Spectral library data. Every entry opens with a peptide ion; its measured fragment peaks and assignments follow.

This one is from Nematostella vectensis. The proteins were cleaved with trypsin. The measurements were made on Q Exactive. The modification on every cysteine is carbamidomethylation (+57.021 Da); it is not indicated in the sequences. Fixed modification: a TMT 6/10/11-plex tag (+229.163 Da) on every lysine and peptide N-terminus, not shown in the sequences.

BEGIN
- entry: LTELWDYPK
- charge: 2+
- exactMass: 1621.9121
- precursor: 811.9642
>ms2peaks
100.103 = 2%
101.071 = 2%
110.071 = 6%
120.081 = 3%
136.075 = 8% "Imm-Y"
158.136 = 5%
159.091 = 4% "Imm-W"
175.118 = 3%
176.159 = 15%
181.097 = 2%
188.159 = 9%
219.146 = 2%
229.165 = 3%
230.169 = 95% "intact tag"
231.097 = 3% "int TE"
248.180 = 4%
298.174 = 2%
302.112 = 2% "int WD"
315.201 = 2%
315.258 = 21% "a1+"
316.199 = 10%
343.253 = 36% "b1+"
344.180 = 3% "int TEL"
376.274 = 37% "y1+"
386.259 = 2%
400.274 = 5%
415.196 = 2% "int LWD"
416.306 = 3% "a2+"
426.290 = 2% "b2-H2O+"
444.300 = 16% "b2+"
472.323 = 2%
473.327 = 100% "y2+"
479.262 = 4%
529.319 = 2%
545.347 = 11% "a3+"
555.331 = 3% "b3-H2O+"
573.342 = 57% "b3+"
618.378 = 5% "y3-H2O+"
636.389 = 74% "y3+"
658.431 = 8% "a4+"
686.425 = 39% "b4+"
733.401 = 2% "y4-H2O+"
746.454 = 3%
751.415 = 16% "y4+"
789.946 = 4%
802.956 = 9% "p-H2O++"
817.494 = 3%
844.508 = 6% "a5+"
872.505 = 12% "b5+"
889.531 = 2%
915.545 = 2%
937.493 = 20% "y5+"
943.503 = 2%
969.520 = 3% "b6-H2O+"
987.531 = 96% "b6+"
1050.579 = 12% "y6+"
1122.602 = 9% "a7+"
1150.594 = 22% "b7+"
1179.623 = 5% "y7+"
1280.666 = 12% "y8+"
1393.749 = 6%
1447.769 = 6%
1464.786 = 10%
1465.786 = 35%
END
ID confidence: almost certain, 99%

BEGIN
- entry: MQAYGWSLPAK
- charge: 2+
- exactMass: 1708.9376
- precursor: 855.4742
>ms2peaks
101.071 = 3% "Imm-Q"
110.071 = 4%
120.080 = 5%
136.075 = 4% "Imm-Y"
140.046 = 4%
158.135 = 4%
159.091 = 5% "Imm-W"
175.118 = 6%
176.159 = 16%
188.159 = 10%
229.166 = 3%
230.169 = 100% "intact tag"
248.180 = 6%
313.243 = 2%
315.256 = 5%
330.091 = 4%
333.214 = 14% "a1+"
343.252 = 7%
358.226 = 2%
361.209 = 28% "b1+"
363.165 = 2% "int QAY"
369.210 = 2% "int SLPA"
376.274 = 43% "y1+"
378.236 = 2%
386.237 = 2%
386.260 = 2%
387.235 = 8%
447.311 = 8% "y2+"
457.296 = 2%
461.271 = 6% "a2+"
464.244 = 2%
489.267 = 30% "b2+"
532.309 = 10% "a3+"
543.362 = 3%
544.363 = 93% "y3+"
544.407 = 2%
560.303 = 29% "b3+"
657.446 = 16% "y4+"
695.373 = 9% "a4+"
723.366 = 21% "b4+"
731.376 = 3%
744.478 = 17% "y5+"
780.387 = 23% "b5+"
930.554 = 8% "y6+"
938.470 = 16% "a6+"
966.465 = 15% "b6+"
987.578 = 17% "y7+"
1025.502 = 5% "a7+"
1035.488 = 9% "b7-H2O+"
1053.497 = 34% "b7+"
1075.677 = 7%
1120.567 = 3%
1138.586 = 4% "a8+"
1148.569 = 15% "b8-H2O+"
1150.639 = 10% "y8+"
1160.624 = 2%
1166.580 = 18% "b8+"
1221.676 = 7% "y9+"
1334.671 = 3% "b10+"
1349.730 = 5% "y10+"
1480.772 = 4%
1551.815 = 10%
1552.812 = 27%
1691.929 = 4%
END
ID confidence: almost certain, 99%

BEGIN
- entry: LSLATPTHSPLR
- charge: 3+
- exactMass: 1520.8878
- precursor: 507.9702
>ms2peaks
110.060 = 4%
110.071 = 100% "Imm-H"
112.087 = 6% "Imm-R-NH3"
116.070 = 3%
120.081 = 7%
136.075 = 4%
155.081 = 3%
158.092 = 6% "y1-NH3+"
171.112 = 18% "int TP-CO"
173.128 = 3%
175.118 = 46% "y1+"
176.159 = 6%
181.096 = 5% "int TP-H2O"
183.148 = 3% "int PL-CO"
195.087 = 3%
199.107 = 7% "int TP"
211.143 = 5% "int PL"
225.097 = 12% "int HS"
230.128 = 5%
230.169 = 34% "intact tag"
239.113 = 6% "int TH"
248.180 = 6%
315.258 = 8% "a1+"
326.145 = 3% "int THS"
343.253 = 19% "b1+"
354.140 = 5%
368.228 = 12% "y3-NH3+"
376.275 = 7%
385.254 = 31% "y3+"
412.276 = 5% "b2-H2O+"
423.198 = 4% "int PTHS"
430.285 = 43% "b2+"
454.276 = 3% "y4-H2O+"
455.259 = 7% "y4-NH3+"
472.286 = 59% "y4+"
482.272 = 4%
515.374 = 13% "a3+"
525.357 = 7% "b3-H2O+"
543.368 = 72% "b3+"
586.411 = 8% "a4+"
591.334 = 23% "y5-H2O+"
609.344 = 71% "y5+"
614.405 = 89% "b4+"
643.360 = 3%
669.449 = 3%
671.424 = 16%
676.350 = 7%
687.459 = 10% "a5+"
692.382 = 8% "y6-H2O+"
697.441 = 18% "b5-H2O+"
702.367 = 4%
710.392 = 32% "y6+"
715.452 = 39% "b5+"
720.376 = 7%
766.500 = 7%
789.435 = 12% "y7-H2O+"
807.445 = 53% "y7+"
869.522 = 4%
895.541 = 4% "b7-H2O+"
913.553 = 7% "b7+"
1015.403 = 6%
1346.785 = 5%
1386.677 = 4%
1503.902 = 6%
END
ID confidence: almost certain, 99%

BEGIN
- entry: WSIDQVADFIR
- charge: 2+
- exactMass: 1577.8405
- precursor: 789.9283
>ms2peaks
101.071 = 4% "Imm-Q"
102.055 = 4%
110.071 = 10%
112.087 = 4% "Imm-R-NH3"
115.086 = 5%
116.070 = 5%
120.081 = 36% "Imm-F"
123.117 = 5%
136.075 = 6%
156.113 = 4%
158.092 = 9% "y1-NH3+"
158.136 = 5%
173.128 = 3% "int SI-CO"
175.119 = 59% "y1+"
176.159 = 15%
188.159 = 10%
201.122 = 3% "int SI"
202.107 = 9%
226.118 = 3%
230.169 = 100% "intact tag"
233.164 = 7% "int FI-CO"
235.106 = 3% "int DF-CO"
244.092 = 4% "int DQ"
248.179 = 6%
261.158 = 4% "int FI"
263.101 = 3% "int DF"
271.175 = 8% "y2-NH3+"
288.201 = 4% "y2+"
366.199 = 3%
376.274 = 19%
388.253 = 12% "a1+"
416.249 = 20% "b1+"
418.241 = 5% "y3-NH3+"
435.270 = 66% "y3+"
479.761 = 4%
489.358 = 6%
503.279 = 15% "b2+"
533.266 = 3% "y4-NH3+"
550.296 = 6% "y4+"
588.368 = 4% "a3+"
598.350 = 3% "b3-H2O+"
616.362 = 10% "b3+"
621.331 = 4% "y5+"
720.398 = 4% "y6+"
731.390 = 44% "b4+"
738.371 = 5%
748.420 = 6%
830.452 = 5% "y7-H2O+"
848.458 = 35% "y7+"
859.448 = 28% "b5+"
930.516 = 3% "a6+"
946.452 = 4% "y8-NH3+"
958.513 = 13% "b6+"
963.484 = 9% "y8+"
1029.553 = 6% "b7+"
1076.566 = 8% "y9+"
1144.579 = 32% "b8+"
1163.602 = 27% "y10+"
1291.645 = 9% "b9+"
1349.680 = 12%
1403.691 = 7%
1420.711 = 27%
1421.709 = 55%
1560.830 = 6%
END
ID confidence: almost certain, 99%

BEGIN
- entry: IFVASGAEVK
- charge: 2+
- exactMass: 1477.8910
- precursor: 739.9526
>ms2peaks
100.103 = 2%
104.053 = 6%
110.071 = 8%
120.081 = 3% "Imm-F"
136.076 = 3%
147.112 = 9%
158.136 = 3%
175.119 = 3%
176.159 = 13%
187.071 = 3%
188.159 = 7%
219.148 = 3% "int FV-CO"
226.118 = 2%
229.166 = 2%
230.169 = 100% "intact tag"
247.143 = 2% "int FV"
248.180 = 4%
262.139 = 7%
313.243 = 2%
315.258 = 36% "a1+"
333.176 = 6%
342.269 = 2%
343.253 = 53% "b1+"
359.212 = 5%
376.275 = 39% "y1+"
448.203 = 3%
462.327 = 6% "a2+"
472.295 = 3%
475.343 = 21% "y2+"
490.321 = 44% "b2+"
519.240 = 2%
561.395 = 8% "a3+"
589.389 = 33% "b3+"
600.353 = 2%
604.385 = 9% "y3+"
632.432 = 2% "a4+"
660.426 = 22% "b4+"
675.422 = 6% "y4+"
707.941 = 2%
715.380 = 14%
730.945 = 7% "p-H2O++"
732.443 = 15% "y5+"
747.458 = 10% "b5+"
786.469 = 2% "b6-H2O+"
804.479 = 8% "b6+"
819.475 = 24% "y6+"
846.421 = 10%
847.520 = 2% "a7+"
872.499 = 2% "y7-H2O+"
875.517 = 10% "b7+"
890.511 = 35% "y7+"
960.504 = 4%
976.563 = 3% "a8+"
989.581 = 18% "y8+"
1004.558 = 20% "b8+"
1103.627 = 10% "b9+"
1118.638 = 3% "y9-H2O+"
1121.632 = 3%
1136.647 = 38% "y9+"
1146.567 = 5%
1249.732 = 9%
1303.750 = 5%
1320.768 = 21%
1321.767 = 51%
END
ID confidence: almost certain, 99%

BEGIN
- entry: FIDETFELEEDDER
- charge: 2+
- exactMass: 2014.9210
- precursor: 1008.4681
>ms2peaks
102.055 = 4% "Imm-E"
110.071 = 7%
116.071 = 6%
120.081 = 19% "Imm-F"
136.075 = 6%
140.047 = 6%
158.092 = 7% "y1-NH3+"
158.136 = 4%
175.118 = 47% "y1+"
176.159 = 16%
181.097 = 10%
188.159 = 15%
230.170 = 100% "intact tag"
245.076 = 5% "int DE"
248.180 = 8%
269.123 = 5%
286.151 = 5% "y2-H2O+"
304.161 = 97% "y2+"
315.258 = 4%
343.253 = 9%
349.243 = 17% "a1+"
359.212 = 7%
376.274 = 16%
377.238 = 38% "b1+"
419.187 = 22% "y3+"
447.311 = 5%
459.237 = 5%
462.327 = 6% "a2+"
490.320 = 12% "b2+"
530.305 = 5%
534.214 = 7% "y4+"
545.291 = 7%
580.330 = 4%
580.664 = 5%
586.007 = 64%
586.341 = 38%
586.676 = 13%
605.348 = 34% "b3+"
644.355 = 5%
663.257 = 8% "y5+"
709.332 = 6%
835.437 = 10% "b5+"
905.380 = 6% "y7+"
982.508 = 6% "b6+"
999.954 = 6% "p-NH3++"
1046.468 = 4%
1111.546 = 14% "b7+"
1159.560 = 5%
1218.737 = 6%
1224.630 = 4% "b8+"
1282.538 = 5% "y10+"
1354.672 = 6%
1411.585 = 8% "y11+"
1467.774 = 10%
1517.836 = 6%
1527.608 = 8%
1598.753 = 5%
1598.877 = 8%
1640.690 = 11%
1713.767 = 8%
1756.006 = 8%
1841.777 = 8%
1858.765 = 10%
1859.792 = 23%
END
ID confidence: almost certain, 99%